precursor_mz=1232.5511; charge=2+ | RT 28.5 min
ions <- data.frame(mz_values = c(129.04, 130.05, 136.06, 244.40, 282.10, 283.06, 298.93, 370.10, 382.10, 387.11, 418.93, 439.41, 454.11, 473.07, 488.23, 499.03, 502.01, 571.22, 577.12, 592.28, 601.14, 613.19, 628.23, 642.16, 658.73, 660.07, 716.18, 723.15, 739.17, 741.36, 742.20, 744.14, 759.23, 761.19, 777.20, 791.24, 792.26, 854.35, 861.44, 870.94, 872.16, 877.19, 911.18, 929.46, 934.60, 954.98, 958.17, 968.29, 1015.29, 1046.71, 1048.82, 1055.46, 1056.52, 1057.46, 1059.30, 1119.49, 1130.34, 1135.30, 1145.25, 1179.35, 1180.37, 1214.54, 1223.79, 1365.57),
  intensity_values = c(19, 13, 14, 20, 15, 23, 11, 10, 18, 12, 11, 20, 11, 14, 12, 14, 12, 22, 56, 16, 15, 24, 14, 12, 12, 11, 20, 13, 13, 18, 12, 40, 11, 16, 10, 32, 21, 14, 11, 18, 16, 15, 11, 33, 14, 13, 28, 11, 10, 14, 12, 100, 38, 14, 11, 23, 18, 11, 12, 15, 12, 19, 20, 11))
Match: LGTYDGHQGAVWC[Carbamidomethyl]LDVDWESR (99%)
PTMs: carbamidomethylation on C13 | Monoisotopic mass: 2463.0914 Da | Precursor mass error: -1.5 ppm | Share of listed intensity explained: 23% | Source protein: Eukaryotic translation initiation factor 3 subunit I (eIF3i, O02195) | Position in protein: 45-65 | Species: Drosophila melanogaster | Order not fixed by the main ion series: L1-Y4, D5-H7, Q8-V11, C13-D15, V16-D17, W18-R21
Annotated peaks: 577.12 y4, 791.24 y6, 1179.35 y9, 1365.57 y10, 1015.29 y17^2, 744.14 b7, 854.35 b8-H2O, 911.18 b9-H2O, 716.18 a7, 929.46 y15^2 or b9, 136.06 Y immonium, 1180.37 y9 M+1

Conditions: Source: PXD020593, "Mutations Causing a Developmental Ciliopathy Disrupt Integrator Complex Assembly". The study's record names Drosophila melanogaster and Homo sapiens. Experimental condition: strain: S2. Digestion protease: trypsin. MS used: Orbitrap Fusion. Low-resolution MS/MS; allow 0.5 m/z on fragment masses.